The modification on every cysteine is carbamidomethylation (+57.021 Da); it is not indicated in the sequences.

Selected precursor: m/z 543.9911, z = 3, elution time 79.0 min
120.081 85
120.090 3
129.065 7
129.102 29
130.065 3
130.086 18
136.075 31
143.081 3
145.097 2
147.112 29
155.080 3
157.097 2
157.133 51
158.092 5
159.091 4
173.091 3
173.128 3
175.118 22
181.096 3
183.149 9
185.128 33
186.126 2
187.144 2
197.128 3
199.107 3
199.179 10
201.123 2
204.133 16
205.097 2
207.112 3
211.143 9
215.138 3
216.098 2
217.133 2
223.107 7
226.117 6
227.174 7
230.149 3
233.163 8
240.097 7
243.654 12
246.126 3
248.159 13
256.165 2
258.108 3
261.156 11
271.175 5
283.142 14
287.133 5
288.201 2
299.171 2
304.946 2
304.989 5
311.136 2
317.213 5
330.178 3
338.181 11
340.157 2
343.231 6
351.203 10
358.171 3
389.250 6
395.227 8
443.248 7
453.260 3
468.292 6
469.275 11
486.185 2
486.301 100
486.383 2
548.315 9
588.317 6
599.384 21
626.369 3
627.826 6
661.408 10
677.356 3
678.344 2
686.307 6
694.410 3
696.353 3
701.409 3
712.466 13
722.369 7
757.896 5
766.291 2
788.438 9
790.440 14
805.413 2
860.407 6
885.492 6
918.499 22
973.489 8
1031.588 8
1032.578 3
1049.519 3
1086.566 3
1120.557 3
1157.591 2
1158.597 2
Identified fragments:
- 158.09: y1-NH3
- 173.13: a2
- 175.12: y1
- 186.13: y3-H2O²⁺
- 201.12: b2
- 243.65: y4²⁺
- 271.18: y2-NH3
- 288.20: y2
- 338.18: b3
- 389.25: y3
- 468.29: y4-H2O
- 469.28: y4-NH3
- 486.30: y4
- 548.32: b5
- 599.38: y5
- 661.41: b6
- 694.41: PLLEQL internal
- 712.47: y6
- 790.44: b7
- 918.50: b8
- 1031.59: b9
Candidate peptides: {"LSHPLLEQLLPTLR": "99%"}
PTMs: none
Chemical formula: C75H128N20O20
Precursor mass error: -6.1 ppm
Matched intensity: 32%
Cleavages seen: 11 of 13
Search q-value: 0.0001
Source protein: Condensin-2 complex subunit G2 (Ncapg2, Q6DFV1)
Observed mass: 1628.951 Da

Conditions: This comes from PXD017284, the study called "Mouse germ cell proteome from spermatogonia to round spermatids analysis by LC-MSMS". The biological source of the sample is Mus musculus. Conditions of this sample: material: male germ cells; fraction: fraction 5. Protease: trypsin. Acquired on Q Exactive HF with HCD.